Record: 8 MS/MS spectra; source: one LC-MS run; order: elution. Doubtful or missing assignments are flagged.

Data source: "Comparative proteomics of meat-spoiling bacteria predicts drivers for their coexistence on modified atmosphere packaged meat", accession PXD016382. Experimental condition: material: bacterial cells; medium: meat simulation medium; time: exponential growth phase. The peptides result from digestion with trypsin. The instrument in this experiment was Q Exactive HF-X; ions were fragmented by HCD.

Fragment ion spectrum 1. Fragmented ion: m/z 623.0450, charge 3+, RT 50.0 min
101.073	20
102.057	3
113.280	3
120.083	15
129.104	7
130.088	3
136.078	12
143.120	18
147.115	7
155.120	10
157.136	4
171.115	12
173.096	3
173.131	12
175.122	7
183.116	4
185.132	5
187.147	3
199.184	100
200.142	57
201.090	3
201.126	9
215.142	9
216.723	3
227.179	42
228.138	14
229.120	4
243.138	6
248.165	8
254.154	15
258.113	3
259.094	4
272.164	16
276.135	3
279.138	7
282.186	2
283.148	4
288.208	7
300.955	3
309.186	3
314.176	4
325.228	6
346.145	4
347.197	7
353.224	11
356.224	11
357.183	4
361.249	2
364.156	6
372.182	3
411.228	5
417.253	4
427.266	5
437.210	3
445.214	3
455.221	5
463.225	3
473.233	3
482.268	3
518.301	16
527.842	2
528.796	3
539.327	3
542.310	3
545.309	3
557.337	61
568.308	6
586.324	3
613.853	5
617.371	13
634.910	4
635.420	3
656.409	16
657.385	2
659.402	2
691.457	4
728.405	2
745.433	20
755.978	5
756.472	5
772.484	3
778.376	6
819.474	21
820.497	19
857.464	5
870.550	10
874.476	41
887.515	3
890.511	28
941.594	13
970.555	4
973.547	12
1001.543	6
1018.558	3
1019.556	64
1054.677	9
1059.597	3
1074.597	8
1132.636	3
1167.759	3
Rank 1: (+57.02)-AVEELTLIAGQKPVITK
ID confidence: 0.65
Could also be: something unlisted, 0.35
Assigned peaks: y1 at 147.12 | y2 at 248.17 | y3 at 361.25 | y8 at 870.55 | y9 at 941.59 | y10 at 1054.68 | y10^2 at 527.84 | y11 at 1167.76 | y12^2 at 634.91 | y13^2 at 691.46 | y14^2 at 755.98 | y15^2 at 820.50 | b2 at 228.14 | b3 at 357.18 | y1-H2O at 129.10 | y1-NH3 at 130.09 | y8-NH3^2 at 427.27 | b14-NH3^2 at 745.43 | a1 at 101.07 | a2 at 200.14 | parent-NH3^3 at 617.37 | immonium E at 102.06

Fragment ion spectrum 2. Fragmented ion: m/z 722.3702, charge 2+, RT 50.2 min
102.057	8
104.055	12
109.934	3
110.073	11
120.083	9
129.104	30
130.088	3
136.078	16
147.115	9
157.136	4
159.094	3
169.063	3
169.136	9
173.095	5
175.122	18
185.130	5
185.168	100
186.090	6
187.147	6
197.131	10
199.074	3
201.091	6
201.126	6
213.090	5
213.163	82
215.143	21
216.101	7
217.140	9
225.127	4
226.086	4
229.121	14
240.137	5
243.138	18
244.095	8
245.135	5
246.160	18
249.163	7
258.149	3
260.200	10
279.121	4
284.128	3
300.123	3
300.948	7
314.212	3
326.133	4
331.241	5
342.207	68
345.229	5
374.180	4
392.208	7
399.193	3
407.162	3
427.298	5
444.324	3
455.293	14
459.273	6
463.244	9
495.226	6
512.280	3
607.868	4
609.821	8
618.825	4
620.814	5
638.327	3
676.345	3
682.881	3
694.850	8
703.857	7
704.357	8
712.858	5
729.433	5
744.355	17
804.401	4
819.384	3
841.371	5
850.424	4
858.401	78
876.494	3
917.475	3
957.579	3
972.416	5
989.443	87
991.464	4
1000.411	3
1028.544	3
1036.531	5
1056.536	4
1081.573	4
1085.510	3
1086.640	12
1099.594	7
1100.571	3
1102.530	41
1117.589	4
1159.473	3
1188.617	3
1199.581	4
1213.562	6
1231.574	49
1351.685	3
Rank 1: LVELMNN(-17.03)GMNVAR
ID confidence: 0.65
Could also be: something unlisted, 0.35
Assigned peaks: y1 at 175.12 | y2 at 246.16 | y3 at 345.23 | y4 at 459.27 | y7 at 744.36 | y8 at 858.40 | y9 at 989.44 | y9^2 at 495.23 | y10 at 1102.53 | y11 at 1231.57 | b2 at 213.16 | b3 at 342.21 | b4 at 455.29 | y8-NH3 at 841.37 | y9-NH3 at 972.42 | y10-NH3 at 1085.51 | y11-H2O at 1213.56 | a2 at 185.17 | a3 at 314.21 | a4 at 427.30 | VE-CO internal at 201.13 | EL-CO internal at 215.14 | LM-CO internal at 217.14 | EL-H2O internal at 225.13 | VE internal at 229.12 | EL internal at 243.14 | LM internal at 245.14 | ELM internal at 374.18 | immonium E at 102.06 | immonium M at 104.06

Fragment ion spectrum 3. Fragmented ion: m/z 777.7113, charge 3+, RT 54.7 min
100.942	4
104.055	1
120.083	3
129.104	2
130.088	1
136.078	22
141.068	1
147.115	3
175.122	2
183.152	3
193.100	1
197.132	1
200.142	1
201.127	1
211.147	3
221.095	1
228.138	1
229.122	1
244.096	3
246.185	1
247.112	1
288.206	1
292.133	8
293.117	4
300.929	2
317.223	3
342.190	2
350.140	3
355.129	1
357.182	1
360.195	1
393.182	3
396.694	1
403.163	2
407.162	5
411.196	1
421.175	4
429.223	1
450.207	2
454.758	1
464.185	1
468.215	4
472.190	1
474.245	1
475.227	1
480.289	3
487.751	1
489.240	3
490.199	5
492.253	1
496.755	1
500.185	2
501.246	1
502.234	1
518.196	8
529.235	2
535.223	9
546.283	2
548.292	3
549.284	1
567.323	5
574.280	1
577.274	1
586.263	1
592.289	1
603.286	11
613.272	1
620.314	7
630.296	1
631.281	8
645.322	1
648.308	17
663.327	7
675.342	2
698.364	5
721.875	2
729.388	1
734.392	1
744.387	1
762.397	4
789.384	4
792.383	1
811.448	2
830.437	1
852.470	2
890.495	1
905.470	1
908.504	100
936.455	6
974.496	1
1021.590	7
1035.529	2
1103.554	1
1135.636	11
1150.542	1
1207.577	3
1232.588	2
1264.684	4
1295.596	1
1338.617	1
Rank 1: VPHDVPM(+15.99)LSMGDVFNEEEIR as its M+1 isotope
ID confidence: 0.90
Backbone bonds with an ion: 13 of 19
Taxon: Brochothrix thermosphacta
Assigned peaks: y1 at 175.12 | y2 at 288.21 | y5 at 675.34 | y6 at 789.38 | y7 at 936.46 | y8 at 1035.53 | y9 at 1150.54 | y10 at 1207.58 | y11 at 1338.62 | b2 at 197.13 | b5 at 548.29 | b7 at 792.38 | b7^2 at 396.69 | b8 at 905.47 | b9^2 at 496.76 | b12 at 1295.60 | b12^2 at 648.31 | b9-H2O at 974.50 | b9-H2O^2 at 487.75 | immonium M at 104.06 | immonium F at 120.08

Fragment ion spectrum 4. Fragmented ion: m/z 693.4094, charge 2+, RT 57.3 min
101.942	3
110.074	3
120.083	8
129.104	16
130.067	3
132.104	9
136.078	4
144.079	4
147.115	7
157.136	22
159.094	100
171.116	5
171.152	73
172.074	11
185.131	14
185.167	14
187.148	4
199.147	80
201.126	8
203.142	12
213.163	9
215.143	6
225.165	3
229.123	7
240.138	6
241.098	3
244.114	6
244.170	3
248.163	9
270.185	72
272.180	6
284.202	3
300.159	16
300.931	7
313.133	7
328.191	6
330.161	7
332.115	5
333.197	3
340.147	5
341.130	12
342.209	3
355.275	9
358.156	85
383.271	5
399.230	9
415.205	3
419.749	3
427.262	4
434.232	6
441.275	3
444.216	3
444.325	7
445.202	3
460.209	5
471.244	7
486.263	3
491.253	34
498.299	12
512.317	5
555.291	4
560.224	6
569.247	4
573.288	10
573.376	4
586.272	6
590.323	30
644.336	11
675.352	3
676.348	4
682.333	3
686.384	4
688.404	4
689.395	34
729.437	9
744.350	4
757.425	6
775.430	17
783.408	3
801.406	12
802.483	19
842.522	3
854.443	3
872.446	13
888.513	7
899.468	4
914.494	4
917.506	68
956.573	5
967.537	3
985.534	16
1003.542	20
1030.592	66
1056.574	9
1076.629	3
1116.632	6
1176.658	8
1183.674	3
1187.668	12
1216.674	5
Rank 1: VVAIDISDEKLAL
ID confidence: 0.99
Backbone bonds with an ion: 8 of 12
Assigned peaks: y1 at 132.10 | y2 at 203.14 | y4 at 444.33 | y7 at 775.43 | y8 at 888.51 | y9 at 1003.54 | y10 at 1116.63 | y11 at 1187.67 | b2 at 199.15 | b3 at 270.19 | b4 at 383.27 | b5 at 498.30 | b11 at 1183.67 | y2-H2O at 185.13 | y7-H2O at 757.43 | y9-H2O at 985.53 | a2 at 171.15 | a4 at 355.28 | VAI internal at 284.20 | AID internal at 300.16 | SDE internal at 332.12 | IDI internal at 342.21 | VAID internal at 399.23 | ISDE internal at 445.20 | SDEK internal at 460.21 | DEKL internal at 486.26

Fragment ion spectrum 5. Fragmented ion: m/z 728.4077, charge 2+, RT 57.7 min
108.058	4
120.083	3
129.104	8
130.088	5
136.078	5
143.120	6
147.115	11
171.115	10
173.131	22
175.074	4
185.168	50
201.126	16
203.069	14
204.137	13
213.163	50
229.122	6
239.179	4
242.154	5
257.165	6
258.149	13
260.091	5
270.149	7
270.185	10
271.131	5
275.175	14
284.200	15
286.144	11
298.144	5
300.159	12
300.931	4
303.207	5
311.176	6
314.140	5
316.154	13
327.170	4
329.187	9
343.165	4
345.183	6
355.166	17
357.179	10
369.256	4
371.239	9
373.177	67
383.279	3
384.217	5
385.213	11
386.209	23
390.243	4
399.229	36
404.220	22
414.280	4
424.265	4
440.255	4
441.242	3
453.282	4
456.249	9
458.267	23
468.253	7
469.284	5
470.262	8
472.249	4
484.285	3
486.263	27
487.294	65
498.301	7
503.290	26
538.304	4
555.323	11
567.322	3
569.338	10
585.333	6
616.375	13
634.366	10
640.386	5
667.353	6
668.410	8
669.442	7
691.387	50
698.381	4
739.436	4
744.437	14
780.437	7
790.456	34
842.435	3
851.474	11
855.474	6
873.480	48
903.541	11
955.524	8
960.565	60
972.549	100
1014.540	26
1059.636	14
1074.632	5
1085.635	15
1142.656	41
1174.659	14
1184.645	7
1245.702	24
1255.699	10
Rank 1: SIAGIYAIEYISR
ID confidence: 0.90
Backbone bonds with an ion: 8 of 12
Assigned peaks: y4 at 538.30 | y5 at 667.35 | y6 at 780.44 | y7 at 851.47 | y8 at 1014.54 | y10 at 1184.65 | b2 at 201.13 | b4 at 329.19 | b4-H2O at 311.18 | b5-H2O at 424.27 | a2 at 173.13 | immonium Y at 136.08

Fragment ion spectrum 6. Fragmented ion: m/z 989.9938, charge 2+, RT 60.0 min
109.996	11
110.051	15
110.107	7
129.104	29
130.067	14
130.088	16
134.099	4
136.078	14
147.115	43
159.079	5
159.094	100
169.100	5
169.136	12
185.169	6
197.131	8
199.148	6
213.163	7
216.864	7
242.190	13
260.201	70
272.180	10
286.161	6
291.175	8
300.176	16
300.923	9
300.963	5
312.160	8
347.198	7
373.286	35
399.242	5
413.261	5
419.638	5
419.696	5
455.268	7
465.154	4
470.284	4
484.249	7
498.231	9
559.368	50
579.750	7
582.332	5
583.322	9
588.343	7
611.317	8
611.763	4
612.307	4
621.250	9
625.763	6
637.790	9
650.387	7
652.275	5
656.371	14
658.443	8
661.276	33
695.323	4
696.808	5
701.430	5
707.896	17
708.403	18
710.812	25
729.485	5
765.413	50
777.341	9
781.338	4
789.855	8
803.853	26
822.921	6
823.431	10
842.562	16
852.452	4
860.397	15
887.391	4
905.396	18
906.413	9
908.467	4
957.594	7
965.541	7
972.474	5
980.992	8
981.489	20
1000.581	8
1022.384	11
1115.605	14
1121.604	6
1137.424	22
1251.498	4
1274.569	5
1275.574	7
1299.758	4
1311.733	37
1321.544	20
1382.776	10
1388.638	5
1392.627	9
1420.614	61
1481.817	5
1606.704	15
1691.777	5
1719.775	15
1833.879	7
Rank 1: YGNN(+0.98)DDRADDIAVWLLK
ID confidence: 0.95
Backbone bonds with an ion: 13 of 16
Assigned peaks: y1 at 147.12 | y2 at 260.20 | y3 at 373.29 | y4 at 559.37 | y5 at 658.44 | y7 at 842.56 | y8 at 957.59 | y11 at 1299.76 | y11^2 at 650.39 | y12^2 at 707.90 | y13^2 at 765.41 | y14^2 at 822.92 | y16^2 at 908.47 | b10 at 1137.42 | b11^2 at 625.76 | b12 at 1321.54 | b12^2 at 661.28 | b13 at 1420.61 | b13^2 at 710.81 | b14 at 1606.70 | b14^2 at 803.85 | b15 at 1719.78 | b15^2 at 860.40 | y1-H2O at 129.10 | y1-NH3 at 130.09 | y2-H2O at 242.19 | b12-H2O^2 at 652.28 | a13 at 1392.63 | parent-H2O^2 at 980.99 | WL-CO internal at 272.18 | VW internal at 286.16 | WL internal at 300.18 | VWL internal at 399.24 | WLL internal at 413.26 | IAVW internal at 470.28 | immonium Y at 136.08 | immonium W at 159.09 | y12^2+i at 708.40

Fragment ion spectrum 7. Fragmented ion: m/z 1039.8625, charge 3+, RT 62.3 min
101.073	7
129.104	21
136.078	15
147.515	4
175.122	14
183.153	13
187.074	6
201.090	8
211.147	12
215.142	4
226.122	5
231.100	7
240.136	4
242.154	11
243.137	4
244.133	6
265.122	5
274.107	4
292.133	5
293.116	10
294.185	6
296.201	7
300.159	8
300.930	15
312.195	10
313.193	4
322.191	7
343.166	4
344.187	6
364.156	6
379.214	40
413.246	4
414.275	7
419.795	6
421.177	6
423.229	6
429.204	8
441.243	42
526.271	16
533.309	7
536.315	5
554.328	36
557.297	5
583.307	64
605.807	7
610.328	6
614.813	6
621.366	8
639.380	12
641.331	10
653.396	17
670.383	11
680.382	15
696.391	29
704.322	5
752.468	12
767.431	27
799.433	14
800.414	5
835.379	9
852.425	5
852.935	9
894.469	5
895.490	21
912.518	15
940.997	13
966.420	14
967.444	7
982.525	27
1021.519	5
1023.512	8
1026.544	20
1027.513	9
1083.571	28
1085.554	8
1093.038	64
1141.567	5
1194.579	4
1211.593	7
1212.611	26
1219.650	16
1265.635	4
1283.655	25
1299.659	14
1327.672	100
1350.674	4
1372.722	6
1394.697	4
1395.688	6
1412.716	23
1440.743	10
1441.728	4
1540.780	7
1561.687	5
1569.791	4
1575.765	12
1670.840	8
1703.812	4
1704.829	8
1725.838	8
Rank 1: DALEKLELNDSALQYEAETSQALGFGFR as its M+2 isotope
ID confidence: 0.98
Backbone bonds with an ion: 24 of 27
Taxon: Brochothrix thermosphacta
Assigned peaks: y1 at 175.12 | y2 at 322.19 | y3 at 379.21 | y5 at 583.31 | y6 at 696.39 | y7 at 767.43 | y8 at 895.49 | y9 at 982.53 | y10 at 1083.57 | y11 at 1212.61 | y12 at 1283.66 | y13 at 1412.72 | y14 at 1575.77 | y15 at 1703.81 | b2 at 187.07 | b3 at 300.16 | b4 at 429.20 | b5 at 557.30 | b6 at 670.38 | b7 at 799.43 | b8 at 912.52 | b9 at 1026.54 | b11^2 at 614.81 | b12 at 1299.66 | b14 at 1540.78 | b15^2 at 852.43 | y12-H2O at 1265.64 | y13-H2O at 1394.70 | y13-NH3 at 1395.69 | b11-NH3 at 1211.59 | b11-H2O^2 at 605.81 | b12-H2O^2 at 641.33 | EA internal at 201.09 | LE-CO internal at 215.14 | ET internal at 231.10 | LQ internal at 242.15 | LE internal at 243.14 | YE-CO internal at 265.12 | DSA internal at 274.11 | QY internal at 292.13 | YE internal at 293.12 | ALQ internal at 313.19 | LND internal at 343.17 | YEA internal at 364.16 | QYE internal at 421.18 | immonium Q at 101.07 | immonium Y at 136.08 | y15+i at 1704.83

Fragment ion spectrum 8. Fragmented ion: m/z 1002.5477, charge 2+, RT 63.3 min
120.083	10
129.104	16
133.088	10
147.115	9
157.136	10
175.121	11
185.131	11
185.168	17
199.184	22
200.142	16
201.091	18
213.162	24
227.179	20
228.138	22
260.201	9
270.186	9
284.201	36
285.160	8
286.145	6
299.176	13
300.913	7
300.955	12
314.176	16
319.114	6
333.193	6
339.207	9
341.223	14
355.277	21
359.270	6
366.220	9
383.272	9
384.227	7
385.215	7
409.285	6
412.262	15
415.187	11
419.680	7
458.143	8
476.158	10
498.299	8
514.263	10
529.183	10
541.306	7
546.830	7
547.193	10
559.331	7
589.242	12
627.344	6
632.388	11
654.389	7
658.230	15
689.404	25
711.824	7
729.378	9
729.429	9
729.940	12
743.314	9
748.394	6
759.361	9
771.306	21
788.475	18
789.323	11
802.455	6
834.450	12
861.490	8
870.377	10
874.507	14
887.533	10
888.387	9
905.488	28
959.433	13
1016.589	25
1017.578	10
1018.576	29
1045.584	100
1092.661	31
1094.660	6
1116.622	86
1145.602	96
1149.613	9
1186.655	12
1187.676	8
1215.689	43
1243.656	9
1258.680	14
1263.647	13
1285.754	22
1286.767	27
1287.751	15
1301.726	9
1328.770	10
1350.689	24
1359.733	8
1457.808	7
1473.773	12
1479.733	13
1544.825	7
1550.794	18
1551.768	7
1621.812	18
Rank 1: LIGVAAESNMLASDAMAVIK
ID confidence: 0.99
Backbone bonds with an ion: 15 of 19
Taxon: Brochothrix thermosphacta
Assigned peaks: y1 at 147.12 | y2 at 260.20 | y3 at 359.27 | y6 at 632.39 | y8 at 834.45 | y9 at 905.49 | y10 at 1018.58 | y11 at 1149.61 | y12 at 1263.65 | y13 at 1350.69 | y14 at 1479.73 | y15 at 1550.79 | y16 at 1621.81 | b2 at 227.18 | b3 at 284.20 | b4 at 383.27 | b7 at 654.39 | y1-H2O at 129.10 | a2 at 199.18 | a4 at 355.28